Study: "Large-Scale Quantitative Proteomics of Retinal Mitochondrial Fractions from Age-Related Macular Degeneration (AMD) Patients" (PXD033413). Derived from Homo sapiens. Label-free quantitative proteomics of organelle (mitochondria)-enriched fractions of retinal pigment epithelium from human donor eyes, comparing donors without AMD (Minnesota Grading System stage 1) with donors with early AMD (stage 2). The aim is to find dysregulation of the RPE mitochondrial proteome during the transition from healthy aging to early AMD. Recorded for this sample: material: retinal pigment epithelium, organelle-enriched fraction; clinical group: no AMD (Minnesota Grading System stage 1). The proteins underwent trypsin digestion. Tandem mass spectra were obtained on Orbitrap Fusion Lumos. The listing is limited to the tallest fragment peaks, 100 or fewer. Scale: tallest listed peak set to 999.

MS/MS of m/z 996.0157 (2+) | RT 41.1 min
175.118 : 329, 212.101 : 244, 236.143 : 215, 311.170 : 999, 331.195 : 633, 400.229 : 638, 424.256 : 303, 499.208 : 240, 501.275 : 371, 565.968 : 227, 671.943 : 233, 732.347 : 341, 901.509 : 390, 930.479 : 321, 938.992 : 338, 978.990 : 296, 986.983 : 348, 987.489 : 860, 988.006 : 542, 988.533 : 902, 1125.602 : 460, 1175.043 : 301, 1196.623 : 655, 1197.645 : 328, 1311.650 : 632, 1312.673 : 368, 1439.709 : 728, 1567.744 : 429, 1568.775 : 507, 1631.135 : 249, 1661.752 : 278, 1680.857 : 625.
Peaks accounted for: y1 +R = 175.118, y3 +PQ = 400.229, y4 +T = 501.275, y8 = 901.509, y9 +S = 988.533, y10 +H = 1125.602, y11 +A = 1196.623, y12 +D = 1311.650, y13 +Q = 1439.709, y14 +Q = 1567.744, y15 +L = 1680.857, y17++ +PV = 938.992, b2 +NP = 212.101, b3 +V = 311.170, b4 +L = 424.256, y17-NH3++ = 930.479, p-NH3++ = 987.489
Best hit: NPVLQQDAHSSVTITPQR (99%)
Elemental formula: C84H139N27O29 | Theoretical neutral mass: 1990.0232 Da | Intensity explained: 64% | Bond coverage: 13 of 17 | Protein match: CD276 antigen (CD276, Q5ZPR3) | Location: 224-241 | Protein's organism: Homo sapiens | Measured neutral mass: 1990.017 Da | Order taken from the database: S11-I14, P16-Q17